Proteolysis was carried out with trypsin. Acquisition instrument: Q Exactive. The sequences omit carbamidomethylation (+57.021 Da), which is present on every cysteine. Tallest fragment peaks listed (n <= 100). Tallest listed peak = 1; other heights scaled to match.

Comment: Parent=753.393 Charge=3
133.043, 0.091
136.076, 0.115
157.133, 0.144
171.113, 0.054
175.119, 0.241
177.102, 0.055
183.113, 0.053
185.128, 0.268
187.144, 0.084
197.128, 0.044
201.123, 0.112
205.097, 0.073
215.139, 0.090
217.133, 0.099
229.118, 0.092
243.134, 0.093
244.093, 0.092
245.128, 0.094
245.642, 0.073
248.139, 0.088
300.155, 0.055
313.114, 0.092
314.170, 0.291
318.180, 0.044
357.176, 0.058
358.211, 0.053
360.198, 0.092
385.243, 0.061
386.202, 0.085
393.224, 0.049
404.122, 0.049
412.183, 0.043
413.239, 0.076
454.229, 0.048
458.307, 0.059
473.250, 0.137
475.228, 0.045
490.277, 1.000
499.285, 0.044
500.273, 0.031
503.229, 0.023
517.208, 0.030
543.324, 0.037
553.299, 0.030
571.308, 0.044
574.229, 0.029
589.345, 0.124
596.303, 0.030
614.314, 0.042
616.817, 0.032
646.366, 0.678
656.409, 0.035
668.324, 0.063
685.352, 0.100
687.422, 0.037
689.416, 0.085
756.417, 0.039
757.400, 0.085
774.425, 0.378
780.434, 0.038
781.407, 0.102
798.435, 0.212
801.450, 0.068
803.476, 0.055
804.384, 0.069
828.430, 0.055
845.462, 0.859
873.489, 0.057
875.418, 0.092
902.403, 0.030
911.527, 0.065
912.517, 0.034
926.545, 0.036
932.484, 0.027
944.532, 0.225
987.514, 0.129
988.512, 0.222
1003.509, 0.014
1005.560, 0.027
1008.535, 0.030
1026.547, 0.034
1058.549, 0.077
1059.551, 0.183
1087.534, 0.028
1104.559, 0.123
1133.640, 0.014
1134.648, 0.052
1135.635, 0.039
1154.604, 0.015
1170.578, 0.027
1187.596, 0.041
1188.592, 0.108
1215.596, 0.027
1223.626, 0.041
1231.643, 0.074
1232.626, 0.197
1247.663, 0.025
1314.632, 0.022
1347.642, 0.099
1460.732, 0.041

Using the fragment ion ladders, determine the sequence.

Neutral mass 2257.157 Da (precursor m/z 753.393, 3+).

y series from the C-terminal end, starting value H2O + H+ (19.018):
y1 175.119: +156.101 = R
y3 393.224: +218.105 = maybe A + F; order not shown
y4 490.277: +97.053 = P
y5 589.345: +99.068 = V
y6 646.366: +57.021 = G
y7 774.425: +128.059 = Q
y8 845.462: +71.037 = A
y9 944.532: +99.070 = V
y10 1104.559: +160.027 = C(+57.02)
y11 1232.626: +128.067 = Q
y12 1347.642: +115.016 = D
y13 1460.732: +113.090 = L/I
MH+ - last y ion: 797.43 = residues left unassigned

b ions, from the N-terminus, starting at a proton (1.007):
b2 185.128: +184.121 = maybe A + L/I; order not shown
b3 314.170: +129.042 = E
b4 413.239: +99.069 = V
b5 500.273: +87.034 = S
b6 571.308: +71.035 = A
b7 685.352: +114.044 = N
b8 798.435: +113.083 = L/I
b9 911.527: +113.092 = L/I
b10 1026.547: +115.020 = D
b11 1154.604: +128.057 = Q
b12 1314.632: +160.028 = C(+57.02)

Sequence with mass gaps: <gap 184.121>EVSANLLDQCVAQGVP<gap 218.105>R. I and L are not distinguished.

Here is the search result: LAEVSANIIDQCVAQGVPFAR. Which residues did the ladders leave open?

Gap 184.121 -> LA (184.121)
Gap 218.105 -> FA (218.106)
Its calculated mass is 2257.153 Da, and the precursor gives 2257.157.

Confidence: 99%
Interpreted peaks:
133.043 → imm(C(cam))
157.133 → a2
171.113 → internal-VA
175.119 → y1
185.128 → b2
197.128 → internal-VP
201.123 → internal-EV-CO
217.133 → internal-PF-CO
229.118 → internal-EV
244.093 → internal-DQ
245.128 → internal-PF
245.642 → y4++
300.155 → internal-AEV
314.170 → b3
357.176 → internal-IDQ
385.243 → a4
386.202 → internal-SANI
393.224 → y3
404.122 → internal-DQC
413.239 → b4
473.250 → y4-NH3
490.277 → y4
500.273 → b5
517.208 → internal-IDQC
553.299 → b6-H2O
571.308 → b6
589.345 → y5
616.817 → y11++
646.366 → y6
668.324 → b7-NH3
685.352 → b7
757.400 → y7-NH3
774.425 → y7
781.407 → b8-NH3
798.435 → b8
828.430 → y8-NH3
845.462 → y8
911.527 → b9
944.532 → y9
1008.535 → b10-H2O
1026.547 → b10
1087.534 → y10-NH3
1104.559 → y10
1154.604 → b11
1215.596 → y11-NH3
1232.626 → y11
1314.632 → b12
1347.642 → y12
1460.732 → y13